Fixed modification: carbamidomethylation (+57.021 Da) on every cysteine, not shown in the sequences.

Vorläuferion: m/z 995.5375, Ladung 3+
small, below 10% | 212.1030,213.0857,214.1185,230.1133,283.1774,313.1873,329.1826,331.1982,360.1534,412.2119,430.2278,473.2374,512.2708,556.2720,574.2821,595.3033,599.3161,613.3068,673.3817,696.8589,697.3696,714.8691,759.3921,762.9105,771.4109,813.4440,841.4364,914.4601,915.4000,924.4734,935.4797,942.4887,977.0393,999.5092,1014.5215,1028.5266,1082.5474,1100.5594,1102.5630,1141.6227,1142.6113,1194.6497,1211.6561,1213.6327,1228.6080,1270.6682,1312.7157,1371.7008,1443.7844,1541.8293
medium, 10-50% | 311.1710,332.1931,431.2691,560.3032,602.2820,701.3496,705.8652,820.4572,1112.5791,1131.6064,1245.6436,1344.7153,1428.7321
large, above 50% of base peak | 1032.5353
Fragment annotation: 332.1931 (y3), 560.3032 (y5), 673.3817 (y6), 820.4572 (y7), 935.4797 (y8), 1032.5353 (y9), 1131.6064 (y10), 1245.6436 (y11), 1344.7153 (y12), 1443.7844 (y13), 230.1133 (b3), 329.1826 (b4), 430.2278 (b5), 574.2821 (b7), 759.3921 (b9), 1028.5266 (b12), 1141.6227 (b13), 1270.6682 (b14), 1371.7008 (b15), 1428.7321 (b16), 714.8691 (b16^2), 1541.8293 (b17), 771.4109 (b17^2), 977.0393 (b21^2), 1014.5215 (y9-18), 1228.6080 (y11-17), 212.1030 (b3-18), 311.1710 (b4-18), 412.2119 (b5-18), 556.2720 (b7-18), 705.8652 (b16-18^2), 213.0857 (int PD), 214.1185 (int VN), 283.1774 (int GKP), 313.1873 (int VVN), 360.1534 (int PDF), 473.2374 (int PDFI), 512.2708 (int PATLE), 602.2820 (int PDFIE), 701.3496 (int PDFIEV)
What it could be:
1. GATVTGSGKPATLETGLVVNVPDFIEVGQK	high, 99%
Mods: none
Chemical formula: C132H218N34O44
Monoisotopic mass: 2983.5866 Da
Error: +1.4 ppm
Share of listed intensity explained: 78%
Backbone bonds with an ion: 20 of 29
Protein match: Elongation factor P (efp, Q8DSE7)
Position in protein: 143-172
Order taken from the database: G1-T3, G6-S7, G8-K9, P10-T12, E26-V27, G28-K30

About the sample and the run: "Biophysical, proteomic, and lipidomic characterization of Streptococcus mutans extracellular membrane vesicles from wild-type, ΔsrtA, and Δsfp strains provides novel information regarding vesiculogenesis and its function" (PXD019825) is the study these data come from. The sample was prepared from Streptococcus mutans serotype C. Conditions of this sample: material: cytoplasmic membrane; medium: Terleckyj defined medium; genotype: srtA deletion. Digestion protease: trypsin. Run on Q Exactive HF.